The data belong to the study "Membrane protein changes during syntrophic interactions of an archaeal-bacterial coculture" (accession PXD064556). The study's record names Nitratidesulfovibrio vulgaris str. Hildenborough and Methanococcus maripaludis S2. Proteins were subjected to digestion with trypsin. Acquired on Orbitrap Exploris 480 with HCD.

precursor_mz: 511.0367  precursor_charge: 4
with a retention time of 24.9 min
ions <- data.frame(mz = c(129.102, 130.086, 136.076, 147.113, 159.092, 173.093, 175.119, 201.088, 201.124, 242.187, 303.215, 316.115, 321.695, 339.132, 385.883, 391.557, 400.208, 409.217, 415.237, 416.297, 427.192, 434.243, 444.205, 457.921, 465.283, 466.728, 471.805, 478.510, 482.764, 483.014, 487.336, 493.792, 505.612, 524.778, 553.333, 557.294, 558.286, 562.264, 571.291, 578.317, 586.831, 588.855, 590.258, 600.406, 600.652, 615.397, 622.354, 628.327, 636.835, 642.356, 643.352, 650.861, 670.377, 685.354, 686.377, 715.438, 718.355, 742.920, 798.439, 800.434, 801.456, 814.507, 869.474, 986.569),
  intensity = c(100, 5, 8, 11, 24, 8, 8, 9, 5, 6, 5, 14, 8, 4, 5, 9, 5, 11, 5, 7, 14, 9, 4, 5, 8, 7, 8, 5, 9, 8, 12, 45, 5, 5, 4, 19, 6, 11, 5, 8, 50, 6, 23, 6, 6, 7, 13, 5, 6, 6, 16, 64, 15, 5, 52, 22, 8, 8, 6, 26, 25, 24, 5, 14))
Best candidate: IKAEDIAGAWGKDAQAIKR
Confidence in the match: 0.99
Mods: none; Chemical formula: C90H149N27O27; Precursor mass error: +3.0 ppm; Share of listed intensity explained: 61%; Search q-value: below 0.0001; Protein match: Hydroxymethylglutaryl-CoA synthase (MMP1211, Q6LXY3); Position in protein: 18-36; Protein's organism: Methanococcus maripaludis; Order not shown by the fragments: A3-E4, D13-A14
Ion assignments: immonium W 159.092, AE-CO internal 173.093, y(1) 175.119, AE internal 201.088, b(2) 242.187, y(2) 303.215, AED internal 316.115, y(10)^3+ 391.557, y(11)^3+ 415.237, y(3) 416.297, y(12)^3+ 434.243, y(13)^3+ 457.921, y(8)^2+ 465.283, y(18)^4+ 482.764, y(18)^4+ isotope 483.014, y(4) 487.336, y(9)^2+ 493.792, b(5) 557.294, y(10)-NH3^2+ 578.317, y(10)^2+ 586.831, y(17)^3+ 600.652, y(5) 615.397, y(11)^2+ 622.354, y(12)-NH3^2+ 642.356, y(18)^3+ 643.352, y(12)^2+ 650.861, b(6) 670.377, y(13)^2+ 686.377, y(14)^2+ 742.920, b(8) 798.439, y(15)^2+ 800.434, y(7) 801.456, b(9) 869.474, y(9) 986.569